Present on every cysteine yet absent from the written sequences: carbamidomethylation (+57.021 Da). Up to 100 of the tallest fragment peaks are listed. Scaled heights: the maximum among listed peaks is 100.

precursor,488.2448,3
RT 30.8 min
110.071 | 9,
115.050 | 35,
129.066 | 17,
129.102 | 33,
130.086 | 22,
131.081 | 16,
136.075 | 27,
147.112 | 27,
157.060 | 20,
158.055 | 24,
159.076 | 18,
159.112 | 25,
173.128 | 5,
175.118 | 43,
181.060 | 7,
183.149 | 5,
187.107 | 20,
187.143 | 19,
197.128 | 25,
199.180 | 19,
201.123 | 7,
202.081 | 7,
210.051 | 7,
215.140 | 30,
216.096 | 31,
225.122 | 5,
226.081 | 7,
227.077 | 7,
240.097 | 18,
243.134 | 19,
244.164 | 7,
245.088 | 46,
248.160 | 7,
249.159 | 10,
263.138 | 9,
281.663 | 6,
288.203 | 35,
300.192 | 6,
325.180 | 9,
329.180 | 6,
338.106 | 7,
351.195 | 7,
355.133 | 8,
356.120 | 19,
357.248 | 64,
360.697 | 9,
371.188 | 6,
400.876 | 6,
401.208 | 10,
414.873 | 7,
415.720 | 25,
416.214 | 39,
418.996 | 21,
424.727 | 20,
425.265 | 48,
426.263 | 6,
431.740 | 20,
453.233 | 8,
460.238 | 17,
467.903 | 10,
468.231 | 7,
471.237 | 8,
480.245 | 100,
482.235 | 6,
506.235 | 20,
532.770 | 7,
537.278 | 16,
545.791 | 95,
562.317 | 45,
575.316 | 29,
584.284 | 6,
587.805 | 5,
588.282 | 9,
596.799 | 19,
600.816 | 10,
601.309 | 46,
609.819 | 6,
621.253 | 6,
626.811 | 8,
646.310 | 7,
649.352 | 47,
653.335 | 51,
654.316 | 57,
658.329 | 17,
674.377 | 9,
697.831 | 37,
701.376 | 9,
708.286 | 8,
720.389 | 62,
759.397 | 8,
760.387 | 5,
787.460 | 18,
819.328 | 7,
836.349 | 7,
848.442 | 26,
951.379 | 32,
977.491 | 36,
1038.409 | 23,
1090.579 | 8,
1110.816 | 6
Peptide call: (+43.01)-NSQIEQASHHLR (confident, 99%)
Mods: carbamylation on the N-terminus
Formula: C59H95N23O21
Calculated monoisotopic mass: 1461.7073 Da
Explained intensity: 52%
Bonds covered: 11 of 11
Measured neutral mass: 1461.713 Da
Peak identities: y8-H2O^2 = 480.245, y9^2 = 545.791, y6 = 720.389, y11^2 = 653.335, y3 = 425.265, y5 = 649.352, y10-NH3^2 = 601.309, b2 = 245.088, y4 = 562.317, y1 = 175.118, y7-NH3^2 = 416.214, y8 = 977.491, y2 = 288.203, internal SQ = 216.096, internal IE-CO = 215.140, y7 = 848.442, y7-H2O^2 = 415.720, b1 = 158.055, y7^2 = 424.727, b3-NH3 = 356.120, internal IE = 243.134, internal AS = 159.076, y9-NH3^2 = 537.278, internal AS-CO = 131.081, y10-H2O^2 = 600.816, y5^2 = 325.180, immonium H = 110.071, y6^2 = 360.697, y9 = 1090.579, b3-H2O = 355.133, b2-H2O = 227.077, parent-H2O^3 = 482.235, y4^2 = 281.663, y10^2 = 609.819, internal SQI = 329.180, internal IE-H2O = 225.122

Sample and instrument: The sample was sourced from Homo sapiens. Peptides were produced with trypsin as the protease. The method of fragmentation was HCD.